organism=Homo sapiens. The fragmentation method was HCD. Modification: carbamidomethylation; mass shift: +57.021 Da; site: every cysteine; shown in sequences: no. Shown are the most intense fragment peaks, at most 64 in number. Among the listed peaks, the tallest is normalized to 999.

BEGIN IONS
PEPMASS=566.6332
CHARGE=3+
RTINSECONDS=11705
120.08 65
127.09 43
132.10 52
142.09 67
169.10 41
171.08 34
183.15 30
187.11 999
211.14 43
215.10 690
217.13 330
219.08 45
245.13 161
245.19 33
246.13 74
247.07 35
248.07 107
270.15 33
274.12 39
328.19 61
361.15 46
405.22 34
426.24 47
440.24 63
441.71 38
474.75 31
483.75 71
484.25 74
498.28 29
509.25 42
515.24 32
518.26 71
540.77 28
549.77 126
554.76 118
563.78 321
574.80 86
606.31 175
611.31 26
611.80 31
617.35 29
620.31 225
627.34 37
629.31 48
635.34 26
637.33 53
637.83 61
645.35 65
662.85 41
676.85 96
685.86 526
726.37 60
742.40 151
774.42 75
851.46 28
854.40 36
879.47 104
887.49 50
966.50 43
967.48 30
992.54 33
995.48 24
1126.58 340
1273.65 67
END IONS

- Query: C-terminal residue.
  Leucine or isoleucine (L/I).

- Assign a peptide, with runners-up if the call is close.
  1. DVIPFPRFPHSCLL	99%

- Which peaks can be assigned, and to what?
    187.11 a2+
  215.10 b2+
  685.86 y11++
  1126.58 y9+
  217.13 PF-CO internal
  245.13 PF internal
  742.40 y12++
  248.07 SC internal
  676.85 y11-H2O++
  246.13 CL-CO internal
  1273.65 y10+
  120.08 imm F
  645.35 PFPRF internal
  637.83 y10++ 13C
  328.19 b3+
  726.37 y6+
  637.33 y10++
  132.10 y1+
  629.31 y5+
  361.15 SCL internal
  211.14 IP internal
  274.12 CL internal
  405.22 y3+
  245.19 y2+
  183.15 IP-CO internal
  498.28 PFPR internal
  635.34 PRFPH internal

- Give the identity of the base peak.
  The signal at m/z 187.11 corresponds to a2+, namely the first 2 residues (DV), charge 1+, minus CO.